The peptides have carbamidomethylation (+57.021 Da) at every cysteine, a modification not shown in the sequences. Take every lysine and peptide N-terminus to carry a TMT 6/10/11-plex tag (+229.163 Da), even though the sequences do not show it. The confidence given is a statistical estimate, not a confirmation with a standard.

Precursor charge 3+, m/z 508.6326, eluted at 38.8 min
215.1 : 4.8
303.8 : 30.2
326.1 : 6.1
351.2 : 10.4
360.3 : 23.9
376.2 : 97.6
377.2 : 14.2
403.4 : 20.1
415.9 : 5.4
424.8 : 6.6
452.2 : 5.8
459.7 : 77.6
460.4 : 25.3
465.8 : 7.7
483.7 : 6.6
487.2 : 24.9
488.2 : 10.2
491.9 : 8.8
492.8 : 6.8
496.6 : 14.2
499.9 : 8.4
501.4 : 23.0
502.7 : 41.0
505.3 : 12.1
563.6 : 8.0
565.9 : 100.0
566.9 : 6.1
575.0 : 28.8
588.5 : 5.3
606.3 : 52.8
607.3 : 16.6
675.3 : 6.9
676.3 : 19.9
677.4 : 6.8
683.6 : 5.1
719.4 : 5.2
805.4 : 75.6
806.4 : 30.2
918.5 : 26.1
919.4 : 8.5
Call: GEFIEITEK (almost certain, 99%)
Modified residues: only the fixed ones; Theoretical neutral mass: 1522.8649 Da; Precursor error: +7.3 ppm; Matched intensity: 85%; Backbone bonds with an ion: 5 of 8; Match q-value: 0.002; Specificity: one end was not made by the enzyme
What each peak is:
565.9 → b8-H2O++
376.2 → y1
459.7 → b6++
805.4 → b5
606.3 → y3
502.7 → prec-H2O+++
303.8 → y3++
806.4 → b5 isotope
575.0 → b8++
918.5 → b6
487.2 → y2-H2O
360.3 → y4++
501.4 → b7-H2O++
403.4 → b5++
676.3 → b4
607.3 → y3 isotope
377.2 → y1 isotope
505.3 → y2
351.2 → y4-H2O++
919.4 → b6 isotope
677.4 → b4 isotope
424.8 → y5++
415.9 → y5-H2O++
719.4 → y4

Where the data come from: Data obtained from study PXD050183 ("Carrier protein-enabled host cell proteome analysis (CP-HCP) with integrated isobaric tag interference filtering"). Taxon: Escherichia coli. Sample details: strain: DH5-alpha; material: cell lysate digest; medium: LB broth. The proteins were cleaved with trypsin. MS2 spectra: CID, acquired on Orbitrap Fusion. Fragment masses are of low resolution, good to about 0.5 m/z.